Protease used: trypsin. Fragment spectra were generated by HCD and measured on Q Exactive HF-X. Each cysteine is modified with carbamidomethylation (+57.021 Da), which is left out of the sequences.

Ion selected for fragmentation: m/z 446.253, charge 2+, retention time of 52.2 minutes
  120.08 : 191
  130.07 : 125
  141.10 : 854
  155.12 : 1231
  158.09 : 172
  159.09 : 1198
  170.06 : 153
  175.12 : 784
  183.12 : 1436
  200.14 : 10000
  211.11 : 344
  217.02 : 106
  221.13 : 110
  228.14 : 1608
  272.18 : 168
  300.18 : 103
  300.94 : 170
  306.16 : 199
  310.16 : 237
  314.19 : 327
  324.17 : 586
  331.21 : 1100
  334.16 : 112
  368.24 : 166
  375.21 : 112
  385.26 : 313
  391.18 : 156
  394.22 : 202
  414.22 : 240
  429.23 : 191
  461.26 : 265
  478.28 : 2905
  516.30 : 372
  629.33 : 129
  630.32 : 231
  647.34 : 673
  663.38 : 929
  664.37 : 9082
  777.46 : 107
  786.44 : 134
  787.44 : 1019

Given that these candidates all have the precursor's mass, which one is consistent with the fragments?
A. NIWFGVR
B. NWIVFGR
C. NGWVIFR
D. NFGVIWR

The answer is NIWFGVR, option A.

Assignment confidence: secure
Peak identities: F immonium (120.08); y_1-NH3 (158.09); W immonium (159.09); y_1 (175.12); a_2 (200.14); b_2-NH3 (211.11); b_2 (228.14); int(IW-CO) (272.18); int(IW) (300.18); int(WF-CO) (306.16); y_3-NH3 (314.19); y_5-NH3++ (324.17); y_3 (331.21); int(WF) (334.16); int(WFG) (391.18); b_3 (414.22); y_4-NH3 (461.26); y_4 (478.28); y_5-NH3 (647.34); y_5 (664.37); y_6 (777.46)